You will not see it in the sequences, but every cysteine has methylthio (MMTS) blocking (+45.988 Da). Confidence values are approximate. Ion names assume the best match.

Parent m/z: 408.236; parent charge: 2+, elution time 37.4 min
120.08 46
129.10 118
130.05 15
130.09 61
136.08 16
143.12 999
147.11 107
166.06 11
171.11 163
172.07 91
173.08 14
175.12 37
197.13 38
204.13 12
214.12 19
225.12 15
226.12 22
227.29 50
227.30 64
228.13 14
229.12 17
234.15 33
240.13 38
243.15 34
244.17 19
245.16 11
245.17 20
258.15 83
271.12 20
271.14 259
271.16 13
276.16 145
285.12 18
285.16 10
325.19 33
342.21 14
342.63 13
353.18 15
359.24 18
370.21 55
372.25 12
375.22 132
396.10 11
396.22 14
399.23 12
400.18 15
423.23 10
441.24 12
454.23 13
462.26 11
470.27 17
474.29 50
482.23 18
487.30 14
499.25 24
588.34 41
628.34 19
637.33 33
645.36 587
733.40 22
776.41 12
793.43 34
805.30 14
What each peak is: 147.11 y1 +K | 276.16 y2 +E | 375.22 y3 +V | 474.29 y4 +V | 588.34 y5 +N | 645.36 y6 +G | 171.11 b2 +GL | 228.13 b3 +G | 441.24 b5 +NV | 129.10 y1-H2O | 130.09 y1-NH3 | 258.15 y2-H2O | 628.34 y6-NH3 | 423.23 b5-H2O | 143.12 a2 | 399.23 precursor-H2O²⁺ | 172.07 internal-GN | 214.12 internal-NV | 229.12 internal-VE | 271.14 internal-GNV | 285.16 internal-LGN | 370.21 internal-GNVV
Candidate peptides: {"GLGNVVEK": "99%"}
Molecular formula: C35H62N10O12
Share of listed intensity explained: 77%
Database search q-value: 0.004
Measured neutral mass: 814.457 Da
Order taken from the database: G1-L2

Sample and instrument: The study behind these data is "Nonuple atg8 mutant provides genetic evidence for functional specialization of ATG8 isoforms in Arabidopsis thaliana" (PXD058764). The sample analysed here came from Arabidopsis thaliana. Sample conditions: strain: Col-0; material: seedlings, 7-day-old; extract: streptavidin pull-down of biotinylated proteins, on-bead trypsin digest. The protein sample was treated with trypsin for digestion. Fragment spectra were generated by HCD and measured on Orbitrap Exploris 480.